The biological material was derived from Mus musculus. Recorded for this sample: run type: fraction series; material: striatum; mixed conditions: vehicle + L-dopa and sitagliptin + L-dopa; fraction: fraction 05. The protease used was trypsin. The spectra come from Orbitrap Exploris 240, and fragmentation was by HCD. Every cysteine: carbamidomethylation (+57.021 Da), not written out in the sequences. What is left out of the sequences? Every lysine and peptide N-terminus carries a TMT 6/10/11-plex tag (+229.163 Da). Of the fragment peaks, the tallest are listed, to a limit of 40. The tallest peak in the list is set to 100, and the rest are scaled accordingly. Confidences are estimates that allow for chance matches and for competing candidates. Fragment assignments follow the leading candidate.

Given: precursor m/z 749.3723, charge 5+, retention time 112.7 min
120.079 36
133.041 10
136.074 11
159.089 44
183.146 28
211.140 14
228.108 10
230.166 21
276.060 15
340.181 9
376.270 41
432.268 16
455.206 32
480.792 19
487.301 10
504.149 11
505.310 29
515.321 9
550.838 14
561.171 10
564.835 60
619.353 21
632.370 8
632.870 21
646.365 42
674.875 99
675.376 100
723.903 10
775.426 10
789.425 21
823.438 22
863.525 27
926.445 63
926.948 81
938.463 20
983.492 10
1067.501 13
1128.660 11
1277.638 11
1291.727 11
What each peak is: 675.376 is b8^2 iso1, 674.875 is b8^2, 926.948 is b12^2 iso1, 926.445 is b12^2, 564.835 is b6^2, 159.089 is immonium W, 646.365 is b7^2, 376.270 is y1, 120.079 is immonium F, 455.206 is int. DPLE, 505.310 is y2, 183.146 is int. PL-CO, 863.525 is b3, 823.438 is y5, 230.166 is intact tag, 619.353 is y3, 938.463 is y6, 480.792 is b4^2, 432.268 is b3^2, 276.060 is int. CD, 211.140 is int. PL, 1067.501 is y7, 1291.727 is b7, 136.074 is immonium Y, 1277.638 is y9, 1128.660 is b6, 504.149 is int. PMCD, 133.041 is immonium C(cam), 487.301 is y2-H2O, 340.181 is int. PLE
Match: FKEPPAYGPMCDILWSDPLEDFGNEK (0.99)
Elemental formula: C163[13C]12H259N34[15N]3O49S2 | Theoretical neutral mass: 3741.8667 Da | Mass error: -11.1 ppm | Cleavages seen: 13 of 25 | Source protein: Protein phosphatase 3 catalytic subunit alpha (Ppp3ca, P63328) | Protein positions: 218-243 | Taxon: Mus musculus | Observed mass: 3741.825 Da | Order not fixed by the main ion series: F1-E3, P5-A6, P9-D12, I13-D17, P18-L19, F22-G23